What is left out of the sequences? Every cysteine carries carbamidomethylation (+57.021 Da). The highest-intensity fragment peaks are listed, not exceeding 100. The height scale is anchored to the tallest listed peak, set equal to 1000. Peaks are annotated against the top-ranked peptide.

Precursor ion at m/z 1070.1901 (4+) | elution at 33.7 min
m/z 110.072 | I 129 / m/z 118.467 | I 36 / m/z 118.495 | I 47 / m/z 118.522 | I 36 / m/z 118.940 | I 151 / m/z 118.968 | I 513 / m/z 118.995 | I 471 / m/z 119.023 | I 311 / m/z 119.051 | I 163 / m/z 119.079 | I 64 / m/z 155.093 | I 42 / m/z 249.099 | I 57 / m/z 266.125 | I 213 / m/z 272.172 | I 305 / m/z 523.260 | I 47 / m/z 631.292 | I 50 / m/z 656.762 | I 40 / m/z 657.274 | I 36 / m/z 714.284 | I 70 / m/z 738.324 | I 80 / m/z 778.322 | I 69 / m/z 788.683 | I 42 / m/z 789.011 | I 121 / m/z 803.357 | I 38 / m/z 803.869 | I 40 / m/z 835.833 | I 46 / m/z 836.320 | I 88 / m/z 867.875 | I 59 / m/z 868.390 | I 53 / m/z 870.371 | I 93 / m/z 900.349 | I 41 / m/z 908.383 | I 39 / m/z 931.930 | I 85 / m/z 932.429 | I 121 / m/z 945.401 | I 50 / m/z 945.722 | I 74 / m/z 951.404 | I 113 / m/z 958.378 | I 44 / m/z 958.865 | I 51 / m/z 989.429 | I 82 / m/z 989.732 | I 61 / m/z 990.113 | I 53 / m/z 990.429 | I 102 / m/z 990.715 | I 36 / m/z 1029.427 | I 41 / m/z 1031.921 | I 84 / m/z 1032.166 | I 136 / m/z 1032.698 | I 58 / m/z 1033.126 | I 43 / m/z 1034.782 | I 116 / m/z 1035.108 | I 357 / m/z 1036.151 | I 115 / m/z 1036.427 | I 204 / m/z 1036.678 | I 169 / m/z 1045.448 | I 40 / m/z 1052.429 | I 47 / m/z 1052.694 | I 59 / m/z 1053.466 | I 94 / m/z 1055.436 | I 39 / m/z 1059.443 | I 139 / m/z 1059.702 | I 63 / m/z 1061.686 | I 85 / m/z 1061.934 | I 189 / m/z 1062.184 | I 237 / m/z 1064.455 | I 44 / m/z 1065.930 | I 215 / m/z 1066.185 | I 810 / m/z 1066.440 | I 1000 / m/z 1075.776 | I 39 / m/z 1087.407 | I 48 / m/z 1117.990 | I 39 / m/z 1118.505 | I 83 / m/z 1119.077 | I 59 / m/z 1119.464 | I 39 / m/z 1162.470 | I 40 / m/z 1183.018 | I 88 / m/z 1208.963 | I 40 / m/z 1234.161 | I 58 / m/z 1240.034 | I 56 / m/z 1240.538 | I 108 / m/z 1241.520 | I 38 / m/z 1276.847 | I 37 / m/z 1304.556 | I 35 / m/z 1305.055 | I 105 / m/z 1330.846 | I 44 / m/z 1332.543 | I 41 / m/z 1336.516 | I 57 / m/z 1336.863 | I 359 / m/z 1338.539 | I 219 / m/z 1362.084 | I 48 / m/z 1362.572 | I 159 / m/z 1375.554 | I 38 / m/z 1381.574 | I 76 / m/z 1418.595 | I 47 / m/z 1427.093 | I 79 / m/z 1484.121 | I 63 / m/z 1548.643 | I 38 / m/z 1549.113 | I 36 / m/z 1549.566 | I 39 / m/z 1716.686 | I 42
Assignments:
- imm(H), 110.072
- b2-NH3, 249.099
- b2, 266.125
- y2, 272.172
- y9²⁺, 523.260
- y11²⁺, 631.292
- b11²⁺, 656.762
- b12²⁺, 714.284
- b13²⁺, 778.322
- y20³⁺, 788.683
- y14²⁺, 803.357
- b14²⁺, 835.833
- y15²⁺, 867.875
- b15²⁺, 900.349
- y23³⁺, 908.383
- y16²⁺, 931.930
- y16²⁺ iso1, 932.429
- y17²⁺, 989.429
- b9-H2O, 1036.427
- y18²⁺, 1053.466
- p-NH3⁴⁺, 1065.930
- p-NH3⁴⁺ iso1, 1066.185
- p-NH3⁴⁺ iso2, 1066.440
- y19²⁺, 1117.990
- y21²⁺, 1240.034
- y21²⁺ iso1, 1240.538
- y22²⁺, 1304.556
- y22²⁺ iso1, 1305.055
- y23²⁺, 1362.084
First choice: HQGKESEEEEEDQDEDEEQDKESQESEGSESQREPR (prob. 0.90)
Modified residues: none | Formula: C165H253N51O83 | Precursor mass error: +3.9 ppm | Cleavages seen: 16 of 35 | Precursor neutral mass: 4276.731 Da | Order not shown by the fragments: H1-Q2, G3-E11, S23-E25, S26-E27, G28-E34, P35-R36

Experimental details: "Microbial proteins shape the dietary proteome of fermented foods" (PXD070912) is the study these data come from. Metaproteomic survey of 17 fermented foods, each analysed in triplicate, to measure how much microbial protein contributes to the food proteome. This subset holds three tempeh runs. Sample conditions: material: tempeh; extract: SDS lysate, S-Trap tryptic peptides. The peptides result from digestion with trypsin. Mass spectrometer: Orbitrap Exploris 480. Fragmentation method: HCD.